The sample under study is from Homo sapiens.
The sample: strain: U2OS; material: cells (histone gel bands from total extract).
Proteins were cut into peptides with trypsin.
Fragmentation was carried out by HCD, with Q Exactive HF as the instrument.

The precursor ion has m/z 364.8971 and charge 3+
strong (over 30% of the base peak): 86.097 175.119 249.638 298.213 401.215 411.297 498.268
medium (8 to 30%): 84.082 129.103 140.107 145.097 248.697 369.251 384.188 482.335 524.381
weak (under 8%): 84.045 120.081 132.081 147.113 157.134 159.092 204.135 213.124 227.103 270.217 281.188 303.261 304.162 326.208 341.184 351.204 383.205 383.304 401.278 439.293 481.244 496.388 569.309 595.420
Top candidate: IK(prop)IIAPPER, probable, 90%
Chemical formula: C51H89N13O13
Theoretical neutral mass: 1091.6703 Da
Bond coverage: 7 of 8
Precursor neutral mass: 1091.669 Da
Residues whose order the peaks leave open: I1-K2
Annotated peaks:
imm(E-H2O) 84.045
imm(L/I) 86.097
y1 175.119
PE internal 227.103
y4(2+) 249.638
a2 270.217
b2-NH3 281.188
b2 298.213
y2 304.162
y3-H2O 383.205
a3 383.304
y3-NH3 384.188
y3 401.215
b3 411.297
y4-NH3 481.244
K(prop)IIA internal 482.335
a4 496.388
y4 498.268
b4 524.381
y5 569.309
b5 595.420